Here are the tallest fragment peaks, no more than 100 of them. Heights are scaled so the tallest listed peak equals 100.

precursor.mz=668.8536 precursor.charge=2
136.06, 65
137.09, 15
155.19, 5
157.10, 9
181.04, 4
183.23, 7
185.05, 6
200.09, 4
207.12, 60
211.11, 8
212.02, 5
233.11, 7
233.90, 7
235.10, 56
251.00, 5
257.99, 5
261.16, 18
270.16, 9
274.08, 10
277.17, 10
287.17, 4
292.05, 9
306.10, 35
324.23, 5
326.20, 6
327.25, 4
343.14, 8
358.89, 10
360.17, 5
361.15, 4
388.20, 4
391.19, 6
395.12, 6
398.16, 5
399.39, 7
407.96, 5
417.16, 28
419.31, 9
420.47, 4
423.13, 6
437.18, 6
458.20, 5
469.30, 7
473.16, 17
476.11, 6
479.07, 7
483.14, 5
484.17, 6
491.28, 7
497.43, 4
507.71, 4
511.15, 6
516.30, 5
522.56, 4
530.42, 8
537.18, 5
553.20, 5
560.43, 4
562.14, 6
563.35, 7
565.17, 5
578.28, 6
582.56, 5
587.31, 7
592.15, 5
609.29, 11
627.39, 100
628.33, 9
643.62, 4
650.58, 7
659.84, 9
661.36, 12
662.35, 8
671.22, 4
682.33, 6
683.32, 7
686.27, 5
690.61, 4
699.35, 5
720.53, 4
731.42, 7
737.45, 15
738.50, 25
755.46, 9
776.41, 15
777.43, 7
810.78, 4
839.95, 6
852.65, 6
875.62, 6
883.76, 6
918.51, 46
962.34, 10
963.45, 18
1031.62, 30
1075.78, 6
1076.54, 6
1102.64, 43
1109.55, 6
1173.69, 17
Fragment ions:
- 155.19: y1+ +K[+8.0142]
- 270.16: y2+ +D
- 417.16: y3+ +F
- 530.42: y4+ +L
- 627.39: y5+ +P
- 755.46: y6+ +Q
- 918.51: y7+ +Y
- 1031.62: y8+ +L
- 1102.64: y9+ +A
- 1173.69: y10+ +A
- 235.10: b2+ +YA
- 306.10: b3+ +A
- 419.31: b4+ +L
- 609.29: y5-H2O+
- 737.45: y6-H2O+
- 738.50: y6-NH3+
- 207.12: a2+
- 391.19: a4+
- 659.84: precursor-H2O++
- 628.33: y5+ iso1
Assignment: YAALYQPLFDK[+8.0142] - 0.99
Modified residues: a heavy SILAC label on K11; Theoretical neutral mass: 1335.6954 Da; Precursor mass error: -2.1 ppm; Explained intensity: 47%; Bond coverage: 10 of 10; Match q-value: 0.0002; Measured neutral mass: 1335.693 Da

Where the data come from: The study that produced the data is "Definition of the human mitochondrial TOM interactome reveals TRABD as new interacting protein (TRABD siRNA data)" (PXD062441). The sample analysed here came from Homo sapiens. Sample conditions: strain: HEK293 Flp-In T-REx; material: whole cell lysate; medium: SILAC DMEM high glucose with 10% dialyzed FBS; time: 72 h after siRNA transfection; silac mix: TRABD siRNA versus non-targeting siRNA. The proteins had been digested by trypsin. Instrument = Orbitrap Ascend; fragmentation = HCD. Fragment tolerance: 0.5 m/z.